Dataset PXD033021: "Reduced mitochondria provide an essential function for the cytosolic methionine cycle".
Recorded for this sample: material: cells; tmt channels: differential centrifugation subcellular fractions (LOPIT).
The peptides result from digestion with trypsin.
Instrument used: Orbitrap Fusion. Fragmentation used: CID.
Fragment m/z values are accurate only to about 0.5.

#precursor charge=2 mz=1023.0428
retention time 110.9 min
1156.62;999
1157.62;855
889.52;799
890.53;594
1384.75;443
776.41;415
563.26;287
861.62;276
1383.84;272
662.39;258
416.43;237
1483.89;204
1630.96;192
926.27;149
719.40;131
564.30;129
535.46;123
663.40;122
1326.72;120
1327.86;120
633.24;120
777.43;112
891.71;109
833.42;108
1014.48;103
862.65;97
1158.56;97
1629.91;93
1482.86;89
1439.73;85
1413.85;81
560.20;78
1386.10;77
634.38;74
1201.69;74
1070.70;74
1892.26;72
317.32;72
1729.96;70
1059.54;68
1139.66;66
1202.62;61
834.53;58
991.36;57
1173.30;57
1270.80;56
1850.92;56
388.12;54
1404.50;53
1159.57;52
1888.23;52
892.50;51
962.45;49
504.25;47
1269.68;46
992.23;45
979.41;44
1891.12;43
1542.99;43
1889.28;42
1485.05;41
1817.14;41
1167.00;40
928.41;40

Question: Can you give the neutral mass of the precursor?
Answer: 2044.071 Da; that is (m/z − 1.00728) times 2.

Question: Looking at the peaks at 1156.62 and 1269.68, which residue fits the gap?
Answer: The residue matching the gap of 113.06 is leucine or isoleucine (L/I), residue mass 113.08.

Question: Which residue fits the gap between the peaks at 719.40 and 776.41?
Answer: That is a gap of 57.01, so it matches glycine (G) (residue mass 57.02).

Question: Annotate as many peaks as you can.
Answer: 504.25 = y4, 633.24 = y5 +E, 833.42 = y7 +AE, 962.45 = y8 +E, 1059.54 = y9 +P, 1156.62 = y10 +P, 1269.68 = y11 +L, 1326.72 = y12 +G, 1383.84 = y13 +G, 1482.86 = y14 +V, 1629.91 = y15 +F, 317.32 = b1 +(+229.16)-S, 416.43 = b2 +V, 563.26 = b3 +F, 662.39 = b4 +V, 719.40 = b5 +G, 776.41 = b6 +G, 889.52 = b7 +L, 1139.66 = y10-17, 388.12 = a2, 535.46 = a3, 861.62 = a7, 1384.75 = a12, 564.30 = b3 M+1, 663.40 = b4 M+1, 777.43 = b6 M+1, 834.53 = y7 M+1, 1157.62 = y10 M+1, 1327.86 = y12 M+1

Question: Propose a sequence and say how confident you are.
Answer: (+229.16)-SVFVGGLPPEAEEETVR
ID confidence: 99%

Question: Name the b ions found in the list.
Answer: b1, b2, b3, b4, b5, b6 and b7.